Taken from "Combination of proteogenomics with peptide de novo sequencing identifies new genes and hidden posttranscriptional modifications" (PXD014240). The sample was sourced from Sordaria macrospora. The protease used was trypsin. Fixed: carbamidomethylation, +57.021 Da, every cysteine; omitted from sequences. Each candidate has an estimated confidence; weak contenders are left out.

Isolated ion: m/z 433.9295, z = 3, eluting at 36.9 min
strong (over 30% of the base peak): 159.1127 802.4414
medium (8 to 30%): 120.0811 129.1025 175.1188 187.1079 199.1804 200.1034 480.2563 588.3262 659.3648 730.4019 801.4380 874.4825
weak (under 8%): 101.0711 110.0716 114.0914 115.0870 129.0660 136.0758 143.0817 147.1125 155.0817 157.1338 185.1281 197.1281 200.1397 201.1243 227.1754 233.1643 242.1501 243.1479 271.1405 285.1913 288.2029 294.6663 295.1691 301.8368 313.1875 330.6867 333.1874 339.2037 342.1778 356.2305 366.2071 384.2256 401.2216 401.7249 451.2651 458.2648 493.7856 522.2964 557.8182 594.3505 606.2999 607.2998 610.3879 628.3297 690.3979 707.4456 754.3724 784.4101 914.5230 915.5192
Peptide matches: {"ILAKPSPIFGTR": "confident, 99%"}
Mods: none
Mass error: -3.4 ppm
Explained intensity: 16%
Bonds covered: 7 of 11
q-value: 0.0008
Protein match: Mediator of RNA polymerase II transcription subunit 17 (MED17, A0A8S8ZSG4)
Residues whose order the peaks leave open: A3-K4, P5-S6, G10-T11
Fragment assignments:
y1: 175.1188
y3: 333.1874
y4: 480.2563
y6: 690.3979
y8: 874.4825
b2: 227.1754
b6: 610.3879
b7: 707.4456
a2: 199.1804
imm. F: 120.0811